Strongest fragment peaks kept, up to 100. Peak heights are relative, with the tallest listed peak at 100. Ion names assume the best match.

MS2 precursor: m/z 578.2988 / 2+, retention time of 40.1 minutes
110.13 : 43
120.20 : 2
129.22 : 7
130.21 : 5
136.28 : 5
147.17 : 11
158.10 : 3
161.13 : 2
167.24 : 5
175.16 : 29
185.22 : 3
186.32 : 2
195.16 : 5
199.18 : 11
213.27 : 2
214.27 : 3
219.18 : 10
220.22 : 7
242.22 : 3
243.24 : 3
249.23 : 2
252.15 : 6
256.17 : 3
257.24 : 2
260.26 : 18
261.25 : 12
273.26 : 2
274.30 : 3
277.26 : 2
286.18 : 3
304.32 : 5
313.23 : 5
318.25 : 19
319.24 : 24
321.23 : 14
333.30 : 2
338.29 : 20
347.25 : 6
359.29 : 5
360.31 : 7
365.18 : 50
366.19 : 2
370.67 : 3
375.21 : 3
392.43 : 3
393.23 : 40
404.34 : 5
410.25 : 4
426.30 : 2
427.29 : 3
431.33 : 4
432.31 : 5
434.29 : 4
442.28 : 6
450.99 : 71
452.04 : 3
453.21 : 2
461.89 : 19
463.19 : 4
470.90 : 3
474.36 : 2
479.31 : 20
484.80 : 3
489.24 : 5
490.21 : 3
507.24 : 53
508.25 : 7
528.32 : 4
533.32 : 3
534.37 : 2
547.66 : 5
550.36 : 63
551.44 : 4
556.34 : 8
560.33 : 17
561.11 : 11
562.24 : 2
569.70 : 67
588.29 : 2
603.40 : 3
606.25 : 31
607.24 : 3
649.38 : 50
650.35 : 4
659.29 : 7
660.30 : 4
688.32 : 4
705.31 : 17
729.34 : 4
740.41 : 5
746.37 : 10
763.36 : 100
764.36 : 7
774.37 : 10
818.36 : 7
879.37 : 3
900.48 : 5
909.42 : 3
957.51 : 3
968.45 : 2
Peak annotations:
mz,ion
110.13,immonium H
158.10,y1-NH3
175.16,y1
199.18,b2
256.17,b3
321.23,y2-NH3
338.29,y2
365.18,a4
375.21,b4-H2O
393.23,b4
434.29,y3-NH3
450.99,y7++
479.31,y8++
489.24,b5-H2O
507.24,b5
508.25,b5 isotope
533.32,y4-NH3
550.36,y4
551.44,y4 isotope
569.70,prec-H2O++
588.29,b6-H2O
606.25,b6
607.24,b6 isotope
649.38,y5
650.35,y5 isotope
688.32,b7-NH3
705.31,b7
746.37,y6-NH3
763.36,y6
764.36,y6 isotope
818.36,b8
900.48,y7
957.51,y8
What it could be:
1. TN(-nh3)GHNVVIYR (70%)

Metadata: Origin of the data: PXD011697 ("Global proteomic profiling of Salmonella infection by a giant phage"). Organism(s): Salmonella phage SPN3US. Experimental condition: material: cells; medium: M9CA medium with glucose. Peptides were generated by digestion with trypsin. The instrument used was Orbitrap Fusion Lumos. Fragments were measured at unit resolution, so match them within 0.5 m/z.